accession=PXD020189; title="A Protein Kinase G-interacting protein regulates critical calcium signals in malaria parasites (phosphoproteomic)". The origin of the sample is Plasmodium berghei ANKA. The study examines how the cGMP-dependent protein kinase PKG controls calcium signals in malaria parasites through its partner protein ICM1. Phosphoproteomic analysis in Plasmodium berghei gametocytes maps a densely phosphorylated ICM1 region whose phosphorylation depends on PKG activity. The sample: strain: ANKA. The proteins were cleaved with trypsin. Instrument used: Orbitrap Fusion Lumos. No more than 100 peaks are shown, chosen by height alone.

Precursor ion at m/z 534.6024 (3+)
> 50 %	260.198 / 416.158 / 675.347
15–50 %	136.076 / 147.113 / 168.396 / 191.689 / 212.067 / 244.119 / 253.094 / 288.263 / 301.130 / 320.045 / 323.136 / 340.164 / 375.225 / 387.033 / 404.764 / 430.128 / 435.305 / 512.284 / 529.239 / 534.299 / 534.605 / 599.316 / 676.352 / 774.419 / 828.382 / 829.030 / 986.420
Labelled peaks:
- 147.113: y1
- 260.198: y2
- 375.225: y3
- 512.284: y4
- 675.347: y5
- 774.419: y6
- 599.316: b5
- 828.382: b7
- 212.067: b2-NH3
- 340.164: b3-NH3
- 534.605: p^3
- 253.094: internal HD
- 301.130: internal YH
- 416.158: internal YHD
- 529.239: internal YHDI
- 136.076: imm(Y)
- 676.352: y5 M+1
Proposed peptides:
- NNKLENDVYHDIK | very strong
Modifications: none
Formula: C69H108N20O24
Precursor error: +0.5 ppm
Share of listed intensity explained: 72%
Backbone bonds with an ion: 7 of 12
Protein's organism: Plasmodium berghei
Measured neutral mass: 1600.785 Da